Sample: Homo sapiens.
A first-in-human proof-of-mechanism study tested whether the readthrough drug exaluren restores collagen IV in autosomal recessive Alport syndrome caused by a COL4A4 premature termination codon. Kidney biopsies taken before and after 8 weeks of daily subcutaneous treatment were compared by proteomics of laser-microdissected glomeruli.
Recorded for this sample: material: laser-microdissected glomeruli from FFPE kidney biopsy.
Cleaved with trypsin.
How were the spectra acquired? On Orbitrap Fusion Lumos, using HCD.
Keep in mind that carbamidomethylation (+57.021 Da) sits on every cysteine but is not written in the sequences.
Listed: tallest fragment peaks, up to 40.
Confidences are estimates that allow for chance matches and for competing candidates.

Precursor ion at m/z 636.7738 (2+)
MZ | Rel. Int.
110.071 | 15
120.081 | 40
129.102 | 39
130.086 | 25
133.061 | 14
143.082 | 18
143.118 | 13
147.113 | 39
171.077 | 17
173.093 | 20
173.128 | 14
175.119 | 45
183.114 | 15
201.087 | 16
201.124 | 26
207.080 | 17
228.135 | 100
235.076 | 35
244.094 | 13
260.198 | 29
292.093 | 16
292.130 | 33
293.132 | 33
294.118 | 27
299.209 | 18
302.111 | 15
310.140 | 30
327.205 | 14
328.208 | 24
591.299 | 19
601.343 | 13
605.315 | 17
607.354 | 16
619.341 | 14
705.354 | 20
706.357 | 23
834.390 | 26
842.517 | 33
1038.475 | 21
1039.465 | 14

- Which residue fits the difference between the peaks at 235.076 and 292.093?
  It works out to 57.017, which fits glycine (G) (residue mass 57.021).

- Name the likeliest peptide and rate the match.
  M[Oxidation]SGFNETDDLK, confident, 99%

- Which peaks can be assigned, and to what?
  120.081 -> imm. F; 129.102 -> y1-H2O; 130.086 -> y1-NH3; 147.113 -> y1; 171.077 -> b2-CH4SO; 207.080 -> a2; 235.076 -> b2; 260.198 -> y2; 292.093 -> b3; 292.130 -> int. SGF; 591.299 -> y5; 834.390 -> y7; 1038.475 -> y9

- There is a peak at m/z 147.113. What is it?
  The ion at m/z 147.113 is y1, corresponding to the last residue (K), charge 1+.

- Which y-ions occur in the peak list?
  y1, y2, y5, y7 and y9.

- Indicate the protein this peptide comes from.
  Plastin-3 (PLS3, P13797), residues 325 to 335.

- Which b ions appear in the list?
  b2 and b3.